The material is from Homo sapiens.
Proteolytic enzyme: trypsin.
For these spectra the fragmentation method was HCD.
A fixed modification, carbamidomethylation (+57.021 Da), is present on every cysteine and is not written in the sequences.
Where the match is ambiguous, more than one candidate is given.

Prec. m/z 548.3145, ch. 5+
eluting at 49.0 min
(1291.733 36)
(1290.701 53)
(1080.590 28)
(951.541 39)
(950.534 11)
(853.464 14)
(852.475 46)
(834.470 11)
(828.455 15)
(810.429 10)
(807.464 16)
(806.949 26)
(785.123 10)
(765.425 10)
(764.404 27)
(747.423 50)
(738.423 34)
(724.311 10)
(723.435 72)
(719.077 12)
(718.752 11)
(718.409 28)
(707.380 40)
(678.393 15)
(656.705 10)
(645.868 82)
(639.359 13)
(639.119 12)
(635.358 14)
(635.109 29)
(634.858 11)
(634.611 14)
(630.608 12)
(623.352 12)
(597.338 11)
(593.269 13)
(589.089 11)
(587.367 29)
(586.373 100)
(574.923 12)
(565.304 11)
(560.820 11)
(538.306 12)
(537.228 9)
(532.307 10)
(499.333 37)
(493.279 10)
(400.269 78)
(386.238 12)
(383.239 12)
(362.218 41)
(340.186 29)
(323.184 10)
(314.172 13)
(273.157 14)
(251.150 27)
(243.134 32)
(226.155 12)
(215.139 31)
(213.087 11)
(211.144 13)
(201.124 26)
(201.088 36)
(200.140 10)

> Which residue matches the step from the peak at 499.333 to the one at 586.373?
It works out to 87.040, which fits serine (S) (residue mass 87.032).

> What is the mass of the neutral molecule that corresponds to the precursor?
Mass (neutral) 2736.536 Da, computed as (m/z − 1.00728) × 5.

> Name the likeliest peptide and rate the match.
AIEALSGKIELHGKPIEVEHSVPKR
Conf.: 0.98

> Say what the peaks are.
400.27 -> y(3); 499.33 -> y(4); 586.37 -> y(5); 723.44 -> y(6); 362.22 -> y(6)²⁺; 852.48 -> y(7); 951.54 -> y(8); 1080.59 -> y(9); 597.34 -> y(10)²⁺; 1290.70 -> y(11); 645.87 -> y(11)²⁺; 738.42 -> y(13)²⁺; 806.95 -> y(14)²⁺; 538.31 -> y(14)³⁺; 656.71 -> y(17)³⁺; 718.41 -> y(19)³⁺; 747.42 -> y(20)³⁺; 785.12 -> y(21)³⁺; 314.17 -> b(3); 383.24 -> y(3)-NH3; 834.47 -> y(7)-H2O; 623.35 -> b(12)-NH3²⁺; 201.09 -> internal EA; 201.12 -> internal LS; 211.14 -> internal PI; 215.14 -> internal IE-CO; 226.16 -> internal KP; 243.13 -> internal IE; 251.15 -> internal LH; 273.16 -> internal SGK; 323.18 -> internal HGK; 340.19 -> internal PIE; 386.24 -> internal LSGK; 493.28 -> internal IELH

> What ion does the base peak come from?
The signal at m/z 586.373 is annotated y(5): the last 5 residues (SVPKR), charge 1+.

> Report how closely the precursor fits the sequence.
From the calculated m/z, 548.3130, an error of +2.7 ppm follows.

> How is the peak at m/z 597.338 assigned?
The signal at m/z 597.338 is annotated y(10)²⁺: the last 10 residues (IEVEHSVPKR), charge 2+.

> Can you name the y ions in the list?
y3, y4, y5, y6, y7, y8, y9, y10, y11, y13, y14, y17, y19, y20 and y21.